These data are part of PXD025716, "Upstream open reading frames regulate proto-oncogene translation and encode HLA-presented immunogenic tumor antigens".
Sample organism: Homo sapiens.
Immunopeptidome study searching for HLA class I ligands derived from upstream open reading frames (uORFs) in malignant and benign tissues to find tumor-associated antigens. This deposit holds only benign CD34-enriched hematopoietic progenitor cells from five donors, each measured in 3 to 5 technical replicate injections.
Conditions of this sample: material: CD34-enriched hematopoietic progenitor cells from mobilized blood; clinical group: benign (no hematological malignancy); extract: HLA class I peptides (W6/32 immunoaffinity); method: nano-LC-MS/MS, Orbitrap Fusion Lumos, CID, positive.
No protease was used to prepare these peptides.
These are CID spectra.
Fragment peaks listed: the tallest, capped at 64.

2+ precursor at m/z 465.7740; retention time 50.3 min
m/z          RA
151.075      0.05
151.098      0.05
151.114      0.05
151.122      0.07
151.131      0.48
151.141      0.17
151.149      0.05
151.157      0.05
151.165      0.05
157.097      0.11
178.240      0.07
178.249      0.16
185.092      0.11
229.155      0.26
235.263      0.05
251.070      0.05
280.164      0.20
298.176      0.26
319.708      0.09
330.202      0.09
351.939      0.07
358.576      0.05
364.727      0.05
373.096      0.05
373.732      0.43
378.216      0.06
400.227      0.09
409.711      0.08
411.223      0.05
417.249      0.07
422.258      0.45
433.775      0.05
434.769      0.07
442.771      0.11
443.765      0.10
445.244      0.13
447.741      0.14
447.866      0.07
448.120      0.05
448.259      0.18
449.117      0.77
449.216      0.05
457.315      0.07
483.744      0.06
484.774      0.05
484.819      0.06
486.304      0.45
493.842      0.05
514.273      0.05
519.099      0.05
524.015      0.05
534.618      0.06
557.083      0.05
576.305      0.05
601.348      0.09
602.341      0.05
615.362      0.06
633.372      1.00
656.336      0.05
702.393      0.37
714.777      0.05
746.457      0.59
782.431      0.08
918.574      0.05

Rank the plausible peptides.
* SPLFRTPL (99%)

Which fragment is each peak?
157.097  a2
185.092  b2
229.155  y2
280.164  b3-H2O
298.176  b3
330.202  y3
364.727  y6-H2O²⁺
373.732  y6²⁺
400.227  b7²⁺
417.249  a4
422.258  y7²⁺
445.244  b4
486.304  y4
601.348  b5
615.362  y5-H2O
633.372  y5
702.393  b6
746.457  y6

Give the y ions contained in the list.
y2, y3, y4, y5, y6 and y7.

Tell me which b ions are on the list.
b2, b3, b4, b5, b6 and b7.